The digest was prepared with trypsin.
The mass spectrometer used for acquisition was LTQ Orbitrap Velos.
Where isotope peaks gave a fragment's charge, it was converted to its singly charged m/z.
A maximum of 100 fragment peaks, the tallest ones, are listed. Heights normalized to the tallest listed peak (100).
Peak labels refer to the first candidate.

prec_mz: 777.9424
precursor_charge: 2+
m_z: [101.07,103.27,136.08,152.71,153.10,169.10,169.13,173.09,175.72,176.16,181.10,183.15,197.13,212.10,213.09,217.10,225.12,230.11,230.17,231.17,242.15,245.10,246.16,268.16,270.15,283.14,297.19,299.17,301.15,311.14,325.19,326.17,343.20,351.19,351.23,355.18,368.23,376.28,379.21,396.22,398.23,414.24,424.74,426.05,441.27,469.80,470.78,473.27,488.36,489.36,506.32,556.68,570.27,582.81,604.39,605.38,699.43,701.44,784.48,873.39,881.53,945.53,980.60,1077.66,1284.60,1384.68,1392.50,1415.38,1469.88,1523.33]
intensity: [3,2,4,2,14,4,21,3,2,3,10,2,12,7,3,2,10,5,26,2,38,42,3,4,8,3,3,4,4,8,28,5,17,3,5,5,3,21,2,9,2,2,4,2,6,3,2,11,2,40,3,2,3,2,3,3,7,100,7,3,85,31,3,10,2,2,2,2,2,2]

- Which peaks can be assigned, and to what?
  376.28 y1 +K(tmt), 489.36 y2 +L, 604.39 y3 +D, 701.44 y4 +P, 945.53 y6 +PM(ox), 473.27 y6++, 242.15 b2 +LQ, 343.20 b3 +T, 414.24 b4 +A, 784.48 y5-CH4SO, 881.53 y6-CH4SO, 980.60 y7-CH4SO, 1077.66 y8-CH4SO, 225.12 b2-NH3, 325.19 b3-H2O, 326.17 b3-NH3, 396.22 b4-H2O, 169.10 int AP, 169.13 int PV-CO, 173.09 int TA, 197.13 int PV, 213.09 int PD, 245.10 int PM(ox), 270.15 int TAP, 283.14 int QTA-H2O, 301.15 int QTA, 101.07 immonium Q, 230.17 cleaved tag

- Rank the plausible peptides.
  LQTAPVPM(ox)PDLK(tmt)
Reliability: high, 98%

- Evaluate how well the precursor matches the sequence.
  Calc. m/z 777.9418, error +0.8 ppm.